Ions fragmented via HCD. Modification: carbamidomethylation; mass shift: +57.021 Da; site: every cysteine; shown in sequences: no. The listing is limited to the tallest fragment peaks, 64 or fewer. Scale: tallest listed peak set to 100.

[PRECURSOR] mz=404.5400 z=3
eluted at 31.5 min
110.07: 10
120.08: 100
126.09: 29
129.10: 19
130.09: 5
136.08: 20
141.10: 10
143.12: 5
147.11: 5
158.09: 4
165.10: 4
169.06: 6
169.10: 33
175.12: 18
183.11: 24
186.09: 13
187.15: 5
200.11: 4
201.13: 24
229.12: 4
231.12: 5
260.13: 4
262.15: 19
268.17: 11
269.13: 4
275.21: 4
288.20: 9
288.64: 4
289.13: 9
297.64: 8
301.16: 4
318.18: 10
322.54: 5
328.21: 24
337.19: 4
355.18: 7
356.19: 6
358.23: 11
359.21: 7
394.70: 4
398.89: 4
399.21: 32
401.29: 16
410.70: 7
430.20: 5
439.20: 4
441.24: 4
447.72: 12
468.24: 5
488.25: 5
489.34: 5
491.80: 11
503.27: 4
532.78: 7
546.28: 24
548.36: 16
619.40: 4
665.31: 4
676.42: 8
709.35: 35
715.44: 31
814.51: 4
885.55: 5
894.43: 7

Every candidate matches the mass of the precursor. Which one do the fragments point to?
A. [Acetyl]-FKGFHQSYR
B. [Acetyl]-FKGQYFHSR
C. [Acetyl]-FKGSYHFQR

[Acetyl]-FKGQYFHSR, candidate B.

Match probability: 0.98
Annotation:
110.07: Imm-H
120.08: Imm-F
136.08: Imm-Y
158.09: y(1)-NH3
175.12: y(1)
186.09: int(GQ)
200.11: y(3)^2+
262.15: y(2)
301.16: b(2)-NH3
318.18: b(2)
355.18: y(5)^2+
399.21: y(3)
410.70: y(6)-NH3^2+
439.20: y(7)-NH3^2+
447.72: y(7)^2+
503.27: b(4)
546.28: y(4)
709.35: y(5)
894.43: y(7)